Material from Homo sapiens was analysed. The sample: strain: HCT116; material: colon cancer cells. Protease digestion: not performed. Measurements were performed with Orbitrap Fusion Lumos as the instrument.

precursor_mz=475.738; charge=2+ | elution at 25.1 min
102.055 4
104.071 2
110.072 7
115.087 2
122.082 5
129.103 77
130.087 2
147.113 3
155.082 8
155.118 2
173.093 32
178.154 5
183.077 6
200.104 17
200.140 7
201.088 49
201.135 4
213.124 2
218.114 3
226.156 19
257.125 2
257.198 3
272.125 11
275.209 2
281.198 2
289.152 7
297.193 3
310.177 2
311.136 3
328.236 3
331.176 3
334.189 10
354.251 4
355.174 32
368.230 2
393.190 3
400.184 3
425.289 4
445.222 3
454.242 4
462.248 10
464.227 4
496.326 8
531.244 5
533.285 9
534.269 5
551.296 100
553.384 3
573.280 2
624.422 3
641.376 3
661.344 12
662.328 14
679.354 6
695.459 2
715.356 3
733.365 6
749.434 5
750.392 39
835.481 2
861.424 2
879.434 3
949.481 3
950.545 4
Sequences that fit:
1) AEAQPVHQA 99%
Modified residues: none; Theoretical neutral mass: 949.4617 Da; Matched intensity: 59%; Bond coverage: 8 of 8; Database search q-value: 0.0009; Protein match: Zinc finger protein 148 (ZNF148, Q9UQR1); Precursor neutral mass: 949.461 Da; Order not fixed by the main ion series: none
Annotated peaks:
218.11 → y2
355.17 → y3
454.24 → y4
551.30 → y5
679.35 → y6
750.39 → y7
879.43 → y8
201.09 → b2
272.13 → b3
400.18 → b4
733.37 → b7
861.42 → b8
200.10 → y2-H2O
534.27 → y5-NH3
662.33 → y6-NH3
183.08 → b2-H2O
715.36 → b7-H2O
173.09 → a2
334.19 → internal PVH
462.25 → internal QPVH
102.06 → immonium E
110.07 → immonium H